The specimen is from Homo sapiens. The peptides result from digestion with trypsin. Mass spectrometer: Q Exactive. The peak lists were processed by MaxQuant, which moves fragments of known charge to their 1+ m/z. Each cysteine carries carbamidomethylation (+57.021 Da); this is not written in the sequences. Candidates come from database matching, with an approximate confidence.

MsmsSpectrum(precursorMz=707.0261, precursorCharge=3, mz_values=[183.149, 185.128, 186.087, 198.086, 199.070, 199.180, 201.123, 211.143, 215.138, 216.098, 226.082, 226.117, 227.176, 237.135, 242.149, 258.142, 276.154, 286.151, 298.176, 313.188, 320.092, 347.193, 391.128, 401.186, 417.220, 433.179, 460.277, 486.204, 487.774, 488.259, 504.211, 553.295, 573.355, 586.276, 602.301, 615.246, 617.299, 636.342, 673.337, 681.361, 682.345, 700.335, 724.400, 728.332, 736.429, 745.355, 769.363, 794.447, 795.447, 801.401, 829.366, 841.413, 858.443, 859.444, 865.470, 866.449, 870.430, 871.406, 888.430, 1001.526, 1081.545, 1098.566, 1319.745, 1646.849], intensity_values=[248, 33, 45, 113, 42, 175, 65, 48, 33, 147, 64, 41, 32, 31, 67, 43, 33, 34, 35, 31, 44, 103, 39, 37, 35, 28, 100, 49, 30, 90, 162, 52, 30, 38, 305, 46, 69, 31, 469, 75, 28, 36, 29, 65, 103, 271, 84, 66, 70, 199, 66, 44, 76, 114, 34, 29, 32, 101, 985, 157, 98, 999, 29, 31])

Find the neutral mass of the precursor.
The neutral mass is 2118.056 Da, from (m/z − 1.00728) × 3.

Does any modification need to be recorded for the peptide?
Yes, report oxidation on M3.

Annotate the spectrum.
y3 at 417.220 | y4 at 488.259 | y5 at 602.301 | y6 at 673.337 | y7 at 801.401 | y8 at 888.430 | y9 at 1001.526 | y10 at 1098.566 | b4 at 433.179 | b5 at 504.211 | b6 at 617.299 | b7 at 745.355 | b8 at 858.443 | y2-NH3 at 286.151 | y8-H2O at 870.430 | y8-NH3 at 871.406 | y10-NH3 at 1081.545 | b5-H2O at 486.204 | b6-CH4SO at 553.295 | b7-CH4SO at 681.361 | b7-NH3 at 728.332 | b8-CH4SO at 794.447 | b8-NH3 at 841.413 | internal PI-CO at 183.149 | internal AL at 185.128 | internal AN at 186.087 | internal SQ-H2O at 198.086 | internal IS at 201.123 | internal PI at 211.143 | internal SQ at 216.098 | internal LQ at 242.149 | internal PIS at 298.176 | internal ALQ at 313.188 | internal GM[Oxidation]D at 320.092 | internal GM[Oxidation]DA at 391.128

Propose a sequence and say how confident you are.
IGM[Oxidation]DALQIYPISQANANQR
Assignment confidence: very high, 99%